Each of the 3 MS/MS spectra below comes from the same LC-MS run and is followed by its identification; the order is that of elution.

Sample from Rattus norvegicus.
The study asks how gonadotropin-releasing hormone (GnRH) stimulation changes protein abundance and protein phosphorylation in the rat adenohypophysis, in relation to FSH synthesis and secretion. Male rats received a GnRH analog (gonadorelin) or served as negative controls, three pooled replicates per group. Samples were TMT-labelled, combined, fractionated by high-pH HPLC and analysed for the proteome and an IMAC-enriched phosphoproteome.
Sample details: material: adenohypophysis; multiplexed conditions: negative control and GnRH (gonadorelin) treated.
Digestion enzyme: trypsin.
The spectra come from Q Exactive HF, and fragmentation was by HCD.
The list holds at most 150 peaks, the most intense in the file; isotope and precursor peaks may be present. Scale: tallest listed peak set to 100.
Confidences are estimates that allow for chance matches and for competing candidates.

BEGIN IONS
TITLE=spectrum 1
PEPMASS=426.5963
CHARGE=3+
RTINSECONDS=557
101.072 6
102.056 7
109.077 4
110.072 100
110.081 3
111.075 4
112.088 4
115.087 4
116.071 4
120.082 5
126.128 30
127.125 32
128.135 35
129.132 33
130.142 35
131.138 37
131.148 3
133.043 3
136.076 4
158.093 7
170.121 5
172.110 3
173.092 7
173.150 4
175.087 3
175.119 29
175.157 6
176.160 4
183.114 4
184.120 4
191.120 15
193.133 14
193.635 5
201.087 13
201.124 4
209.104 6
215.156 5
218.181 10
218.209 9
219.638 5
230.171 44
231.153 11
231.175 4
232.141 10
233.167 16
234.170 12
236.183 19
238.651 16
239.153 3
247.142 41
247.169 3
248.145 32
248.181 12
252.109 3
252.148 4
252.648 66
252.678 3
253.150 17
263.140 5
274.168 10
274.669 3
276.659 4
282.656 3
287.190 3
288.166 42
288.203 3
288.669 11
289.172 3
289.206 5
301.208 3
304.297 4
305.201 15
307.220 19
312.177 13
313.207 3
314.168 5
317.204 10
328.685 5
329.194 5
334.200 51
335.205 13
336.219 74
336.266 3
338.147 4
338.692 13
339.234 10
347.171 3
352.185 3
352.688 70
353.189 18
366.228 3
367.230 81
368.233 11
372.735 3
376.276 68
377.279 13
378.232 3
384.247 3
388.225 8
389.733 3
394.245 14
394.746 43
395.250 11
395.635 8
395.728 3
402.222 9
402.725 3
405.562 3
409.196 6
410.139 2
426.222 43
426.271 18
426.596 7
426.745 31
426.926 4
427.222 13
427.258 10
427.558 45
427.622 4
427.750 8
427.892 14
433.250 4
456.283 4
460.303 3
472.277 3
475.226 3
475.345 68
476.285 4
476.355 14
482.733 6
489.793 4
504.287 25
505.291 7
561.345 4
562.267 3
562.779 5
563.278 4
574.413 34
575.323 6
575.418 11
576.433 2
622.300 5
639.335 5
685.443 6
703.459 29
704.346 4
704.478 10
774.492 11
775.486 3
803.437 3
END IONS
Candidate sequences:
- [+229.1629]-HHAEVVK[+229.1629] (0.99)
From protein: Large ribosomal subunit protein bL21m (Mrpl21, A0A8I5ZYV7)
Species: Rattus norvegicus
Residues whose order the peaks leave open: none
Annotation: imm(E) = 102.056, imm(H) = 110.072, imm(H) 13C = 111.075, reporter = 126.128, reporter = 127.125, reporter = 128.135, reporter = 129.132, reporter = 130.142, reporter = 131.138, reporter = 131.148, AE-CO internal = 173.092, AE internal = 201.087, HA internal = 209.104, cleaved tag = 230.171, cleaved tag 13C = 231.175, b2(2+) = 252.648, b2(2+) 13C = 253.150, b3(2+) = 288.166, b3(2+) 13C = 288.669, b3(2+) 13C2 = 289.172, HAE internal = 338.147, a1 = 339.234, b4(2+) = 352.688, b4(2+) 13C = 353.189, b1 = 367.230, b1 13C = 368.233, y1 = 376.276, y1 13C = 377.279, b5(2+) = 402.222, b5(2+) 13C = 402.725, precursor(3+) = 426.596, y6(2+) = 456.283, y2 = 475.345, b2 = 504.287, b2 13C = 505.291, y3 = 574.413, b3 = 575.323, y3 13C = 575.418, y4-H2O = 685.443, y4 = 703.459, y5 = 774.492, b5 = 803.437

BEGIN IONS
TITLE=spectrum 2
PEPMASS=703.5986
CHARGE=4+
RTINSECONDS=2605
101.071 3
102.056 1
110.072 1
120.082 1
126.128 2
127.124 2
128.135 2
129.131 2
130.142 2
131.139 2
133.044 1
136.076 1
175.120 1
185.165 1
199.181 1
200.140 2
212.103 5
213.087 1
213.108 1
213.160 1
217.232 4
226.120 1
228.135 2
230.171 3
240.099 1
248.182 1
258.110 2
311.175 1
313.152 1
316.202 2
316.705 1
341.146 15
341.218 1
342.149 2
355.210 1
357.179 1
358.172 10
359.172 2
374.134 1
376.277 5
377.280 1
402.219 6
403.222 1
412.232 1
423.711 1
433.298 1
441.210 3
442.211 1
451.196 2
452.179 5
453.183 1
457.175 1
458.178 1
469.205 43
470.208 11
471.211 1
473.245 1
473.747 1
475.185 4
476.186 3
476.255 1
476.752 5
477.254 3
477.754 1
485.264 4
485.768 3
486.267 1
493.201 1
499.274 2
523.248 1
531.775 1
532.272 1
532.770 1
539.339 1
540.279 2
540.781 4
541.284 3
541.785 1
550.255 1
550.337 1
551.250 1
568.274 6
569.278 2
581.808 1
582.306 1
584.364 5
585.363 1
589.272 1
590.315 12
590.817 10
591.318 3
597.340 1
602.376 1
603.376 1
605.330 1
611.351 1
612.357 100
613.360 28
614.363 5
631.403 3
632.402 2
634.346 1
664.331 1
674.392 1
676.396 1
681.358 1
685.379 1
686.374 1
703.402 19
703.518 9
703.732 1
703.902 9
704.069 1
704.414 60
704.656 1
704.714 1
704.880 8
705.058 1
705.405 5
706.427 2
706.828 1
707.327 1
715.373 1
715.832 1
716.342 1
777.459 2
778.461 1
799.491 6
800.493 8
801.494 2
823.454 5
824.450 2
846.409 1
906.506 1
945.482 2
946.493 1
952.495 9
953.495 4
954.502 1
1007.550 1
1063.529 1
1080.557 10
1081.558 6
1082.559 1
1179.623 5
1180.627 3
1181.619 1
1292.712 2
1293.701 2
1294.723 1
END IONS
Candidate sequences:
- [+229.1629]-YNAHMVPEDGSLTC[+57.0215]TEAGVYVLR (0.90)
Residues whose order the peaks leave open: Y1-H4, P7-S11, L12-C14, G18-V19, Y20-L22
Annotation: imm(E) = 102.056, imm(H) = 110.072, reporter = 126.128, reporter = 127.124, reporter = 128.135, reporter = 129.131, reporter = 130.142, reporter = 131.139, imm(C(cam)) = 133.044, imm(Y) = 136.076, y1 = 175.120, cleaved tag = 230.171, b5(2+) = 423.711, b6(2+) = 473.245, b6(2+) 13C = 473.747, y4 = 550.337, y6 = 706.427, b11-H2O(2+) = 706.828, b11-H2O(2+) 13C = 707.327, b4 = 715.373, b11(2+) = 715.832, y7 = 777.459, y7 13C = 778.461, b5 = 846.409, y8 = 906.506, b6 = 945.482, b6 13C = 946.493, y9 = 1007.550

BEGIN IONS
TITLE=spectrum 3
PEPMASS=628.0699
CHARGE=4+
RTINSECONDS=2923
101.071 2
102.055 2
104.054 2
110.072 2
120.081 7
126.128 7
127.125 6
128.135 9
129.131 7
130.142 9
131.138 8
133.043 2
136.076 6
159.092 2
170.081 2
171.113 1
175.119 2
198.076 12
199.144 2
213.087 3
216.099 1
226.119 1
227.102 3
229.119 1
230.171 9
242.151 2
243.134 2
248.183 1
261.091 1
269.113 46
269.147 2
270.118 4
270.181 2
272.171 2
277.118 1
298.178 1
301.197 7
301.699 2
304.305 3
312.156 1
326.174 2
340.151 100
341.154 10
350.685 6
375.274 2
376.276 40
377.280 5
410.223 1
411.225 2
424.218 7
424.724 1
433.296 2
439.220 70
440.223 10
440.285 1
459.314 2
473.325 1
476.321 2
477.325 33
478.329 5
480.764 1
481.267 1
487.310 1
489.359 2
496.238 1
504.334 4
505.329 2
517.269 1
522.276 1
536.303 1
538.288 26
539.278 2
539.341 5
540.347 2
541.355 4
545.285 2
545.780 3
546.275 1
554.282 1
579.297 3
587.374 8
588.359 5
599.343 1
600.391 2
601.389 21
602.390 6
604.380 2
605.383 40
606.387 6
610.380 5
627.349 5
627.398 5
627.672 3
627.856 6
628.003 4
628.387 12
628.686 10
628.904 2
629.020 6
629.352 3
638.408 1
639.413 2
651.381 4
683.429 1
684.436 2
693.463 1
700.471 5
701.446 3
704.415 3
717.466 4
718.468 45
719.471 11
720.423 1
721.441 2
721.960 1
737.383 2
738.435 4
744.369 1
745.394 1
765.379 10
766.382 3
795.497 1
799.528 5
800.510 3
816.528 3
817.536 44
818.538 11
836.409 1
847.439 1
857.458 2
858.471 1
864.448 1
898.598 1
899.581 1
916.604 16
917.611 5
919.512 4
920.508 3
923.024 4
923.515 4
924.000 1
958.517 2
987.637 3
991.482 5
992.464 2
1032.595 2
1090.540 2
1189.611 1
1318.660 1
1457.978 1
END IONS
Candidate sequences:
- [+229.1629]-YEGWPEVVEMEGC[+57.0215]IPQK[+229.1629] (0.90)
From protein: Protein FAM3C (Fam3c, Q810F4)
Species: Rattus norvegicus
Residues whose order the peaks leave open: Y1-E2, P5-E6, M10-I14
Annotation: imm(Q) = 101.071, imm(E) = 102.055, imm(M) = 104.054, reporter = 126.128, reporter = 127.125, reporter = 128.135, reporter = 129.131, reporter = 130.142, reporter = 131.138, imm(C(cam)) = 133.043, imm(Y) = 136.076, imm(W) = 159.092, cleaved tag = 230.171, y3(2+) = 301.197, y3(2+) 13C = 301.699, y1 = 376.276, y1 13C = 377.280, y2-NH3 = 487.310, y2 = 504.334, b2 = 522.276, b3 = 579.297, y3 = 601.389, y3 13C = 602.390, a4 = 737.383, b4 = 765.379, b4 13C = 766.382, b6 = 991.482, b7 = 1090.540, b8 = 1189.611, b9 = 1318.660